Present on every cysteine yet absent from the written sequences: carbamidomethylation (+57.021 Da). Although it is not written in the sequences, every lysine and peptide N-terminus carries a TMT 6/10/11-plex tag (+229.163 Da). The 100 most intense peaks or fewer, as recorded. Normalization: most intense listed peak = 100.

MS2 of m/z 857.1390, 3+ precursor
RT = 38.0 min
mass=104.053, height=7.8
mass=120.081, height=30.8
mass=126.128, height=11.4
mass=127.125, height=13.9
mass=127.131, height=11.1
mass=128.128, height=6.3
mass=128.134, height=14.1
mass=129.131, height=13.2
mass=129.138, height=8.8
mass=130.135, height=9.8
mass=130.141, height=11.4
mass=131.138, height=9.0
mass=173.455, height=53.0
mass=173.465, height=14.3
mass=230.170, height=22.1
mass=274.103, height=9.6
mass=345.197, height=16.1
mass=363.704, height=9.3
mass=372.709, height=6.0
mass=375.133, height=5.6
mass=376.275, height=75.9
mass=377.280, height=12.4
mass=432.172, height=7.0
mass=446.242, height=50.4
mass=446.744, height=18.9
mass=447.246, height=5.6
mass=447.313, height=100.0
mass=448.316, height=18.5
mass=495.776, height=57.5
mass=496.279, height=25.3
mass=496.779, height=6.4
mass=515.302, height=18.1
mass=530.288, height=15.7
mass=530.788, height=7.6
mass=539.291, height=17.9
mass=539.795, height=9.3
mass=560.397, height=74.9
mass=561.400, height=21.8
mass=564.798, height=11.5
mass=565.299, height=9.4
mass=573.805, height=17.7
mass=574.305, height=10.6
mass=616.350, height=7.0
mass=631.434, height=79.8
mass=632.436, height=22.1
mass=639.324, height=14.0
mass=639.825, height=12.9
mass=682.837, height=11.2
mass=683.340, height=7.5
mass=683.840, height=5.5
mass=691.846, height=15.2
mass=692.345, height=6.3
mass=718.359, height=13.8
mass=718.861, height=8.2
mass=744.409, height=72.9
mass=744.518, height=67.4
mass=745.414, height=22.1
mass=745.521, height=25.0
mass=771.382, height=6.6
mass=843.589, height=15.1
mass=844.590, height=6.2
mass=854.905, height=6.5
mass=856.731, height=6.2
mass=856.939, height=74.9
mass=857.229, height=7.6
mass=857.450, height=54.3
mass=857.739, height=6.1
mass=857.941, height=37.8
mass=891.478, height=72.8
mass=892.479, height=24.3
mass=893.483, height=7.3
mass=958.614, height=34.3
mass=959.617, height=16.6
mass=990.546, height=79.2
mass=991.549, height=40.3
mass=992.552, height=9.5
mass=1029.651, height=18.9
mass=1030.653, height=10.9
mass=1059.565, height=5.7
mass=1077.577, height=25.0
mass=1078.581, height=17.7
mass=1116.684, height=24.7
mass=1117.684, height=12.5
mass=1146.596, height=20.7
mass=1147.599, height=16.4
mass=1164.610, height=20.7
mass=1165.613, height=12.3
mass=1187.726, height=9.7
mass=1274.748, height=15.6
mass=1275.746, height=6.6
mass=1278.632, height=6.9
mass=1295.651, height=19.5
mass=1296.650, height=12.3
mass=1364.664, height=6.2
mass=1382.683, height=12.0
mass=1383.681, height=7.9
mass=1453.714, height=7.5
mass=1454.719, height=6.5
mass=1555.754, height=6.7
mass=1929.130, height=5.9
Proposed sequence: N(+0.98)AVTQFVSSMSASADVLALAK [0.99]
Modifications: deamidation on N1; Molecular formula: C107[13C]8H191N25[15N]2O36S; Explained intensity: 68%; Bond coverage: 19 of 20; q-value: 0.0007; Order not fixed by the main ion series: A2-V3
Labelled peaks: 376.275 (y1), 447.313 (y2), 560.397 (y3), 631.434 (y4), 744.518 (y5), 843.589 (y6), 958.614 (y7), 1029.651 (y8), 1116.684 (y9), 1187.726 (y10), 1274.748 (y11), 345.197 (b1), 515.302 (b3), 616.350 (b4), 744.409 (b5), 891.478 (b6), 990.546 (b7), 1077.577 (b8), 1164.610 (b9), 1295.651 (b10), 1382.683 (b11), 1453.714 (b12), 1059.565 (b8-H2O), 1146.596 (b9-H2O), 1278.632 (b10-NH3), 1364.664 (b11-H2O), 274.103 (SAD internal), 104.053 (imm(M)), 120.081 (imm(F)), 230.170 (whole tag), 126.128 (reporter ion), 127.125 (reporter ion), 127.131 (reporter ion), 128.128 (reporter ion), 128.134 (reporter ion), 129.131 (reporter ion), 129.138 (reporter ion), 130.135 (reporter ion), 130.141 (reporter ion), 131.138 (reporter ion), 377.280 (y1 isotope), 448.316 (y2 isotope), 561.400 (y3 isotope), 632.436 (y4 isotope), 745.414 (b5 isotope), 745.521 (y5 isotope), 844.590 (y6 isotope), 892.479 (b6 isotope), 893.483 (b6 2nd isotope), 959.617 (y7 isotope), 991.549 (b7 isotope), 992.552 (b7 2nd isotope), 1030.653 (y8 isotope), 1078.581 (b8 isotope), 1117.684 (y9 isotope), 1147.599 (b9-H2O isotope), 1165.613 (b9 isotope), 1275.746 (y11 isotope), 1296.650 (b10 isotope), 1383.681 (b11 isotope), 1454.719 (b12 isotope)

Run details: The sample was taken from Homo sapiens. Sample details: material: sperm from semen; clinical group: normal. Proteolysis: trypsin. Instrument = Orbitrap Fusion; fragmentation = HCD.